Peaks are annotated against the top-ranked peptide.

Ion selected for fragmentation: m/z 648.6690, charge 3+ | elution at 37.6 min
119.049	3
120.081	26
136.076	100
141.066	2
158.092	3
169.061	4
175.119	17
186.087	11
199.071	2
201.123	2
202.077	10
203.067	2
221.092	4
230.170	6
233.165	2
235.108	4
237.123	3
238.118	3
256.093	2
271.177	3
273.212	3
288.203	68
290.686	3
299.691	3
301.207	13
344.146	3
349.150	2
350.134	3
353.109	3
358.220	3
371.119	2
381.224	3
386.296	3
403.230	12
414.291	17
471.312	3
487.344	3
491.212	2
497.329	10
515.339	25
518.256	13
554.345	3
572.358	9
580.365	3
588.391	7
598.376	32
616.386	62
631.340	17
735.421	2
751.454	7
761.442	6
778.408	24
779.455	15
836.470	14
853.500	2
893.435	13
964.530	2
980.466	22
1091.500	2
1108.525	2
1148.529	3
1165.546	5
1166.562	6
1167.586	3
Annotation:
- 120.08: imm. F
- 136.08: imm. Y
- 158.09: y1-NH3+
- 175.12: y1+
- 186.09: GQ internal
- 203.07: SD internal
- 221.09: YG internal
- 230.17: intact tag
- 271.18: y2-NH3+
- 273.21: a1+
- 288.20: y2+
- 301.21: b1+
- 344.15: LDD internal
- 349.15: YGQ internal
- 350.13: SDF internal
- 386.30: a2+
- 403.23: y3+
- 414.29: b2+
- 487.34: a3+
- 491.21: DFLD internal
- 497.33: b3-H2O+
- 515.34: b3+
- 518.26: y4+
- 588.39: a4+
- 598.38: b4-H2O+
- 616.39: b4+
- 631.34: y5+
- 751.45: a5+
- 761.44: b5-H2O+
- 778.41: y6+
- 779.46: b5+
- 836.47: b6+
- 893.44: y7+
- 964.53: b7+
- 980.47: y8+
- 1091.50: y9-NH3+
- 1108.53: y9+
- 1148.53: y10-NH3+
- 1165.55: y10+
Likeliest peptide: [TMT6plex]-ALTTYGQSDFLDDIR (prob. 99%)
Modified residues: a TMT 6/10/11-plex tag on the N-terminus | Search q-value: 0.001 | Measured neutral mass: 1942.985 Da

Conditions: The sample derives from Chryseobacterium sp. P567. Proteolytic enzyme: trypsin. Spectra from Orbitrap Exploris 480, fragmentation method HCD.